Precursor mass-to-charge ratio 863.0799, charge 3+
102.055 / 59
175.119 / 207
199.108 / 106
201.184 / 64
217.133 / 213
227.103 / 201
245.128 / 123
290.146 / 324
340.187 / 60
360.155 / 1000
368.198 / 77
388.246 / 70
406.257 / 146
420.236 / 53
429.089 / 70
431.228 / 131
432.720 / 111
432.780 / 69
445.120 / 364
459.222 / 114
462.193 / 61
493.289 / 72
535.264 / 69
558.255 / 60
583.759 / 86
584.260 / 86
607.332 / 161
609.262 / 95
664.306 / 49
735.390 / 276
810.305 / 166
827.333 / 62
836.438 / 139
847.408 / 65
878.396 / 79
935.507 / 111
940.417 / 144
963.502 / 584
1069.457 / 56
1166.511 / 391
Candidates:
* [iTRAQ8plex]-TSNQEVPFDVPELW[Dioxidation]FGDDR, probability 90%
PTMs: an iTRAQ 8-plex tag on the N-terminus and dioxidation on W14; Chemical formula: C108[13C]7H167N28[15N]O39; Calculated monoisotopic mass: 2586.2181 Da; Error: -0.1 ppm; Intensity explained: 79%; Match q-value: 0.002; Protein: Leucine-rich PPR motif-containing protein, mitochondrial (Lrpprc, Q5SGE0); Protein positions: 1001-1019; Measured neutral mass: 2586.218 Da
Ion assignments:
* 360.155 = int PFD
* 963.502 = b6
* 1166.511 = y9
* 290.146 = y2
* 735.390 = b4
* 217.133 = int PF-CO
* 175.119 = y1
* 227.103 = int PE
* 810.305 = y6-NH3
* 607.332 = b3
* 406.257 = b1
* 940.417 = y7
* 245.128 = int PF
* 459.222 = int VPFD
* 935.507 = a6
* 199.108 = int PE-CO
* 609.262 = y5
* 584.260 = y9²⁺ 13C
* 583.759 = y9²⁺
* 493.289 = b2
* 847.408 = b5-NH3
* 827.333 = y6
* 462.193 = y4
* 558.255 = int PELW[Dioxidation]
* 340.187 = int PEL
* 102.055 = imm(E)
* 1069.457 = y8

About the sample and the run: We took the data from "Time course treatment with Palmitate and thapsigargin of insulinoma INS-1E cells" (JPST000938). Material from Rattus rattus was analysed. Sample details: material: INS-1E insulinoma cells; strain: INS-1E. The enzyme used for digestion was trypsin. Instrument: LTQ Orbitrap Velos, HCD.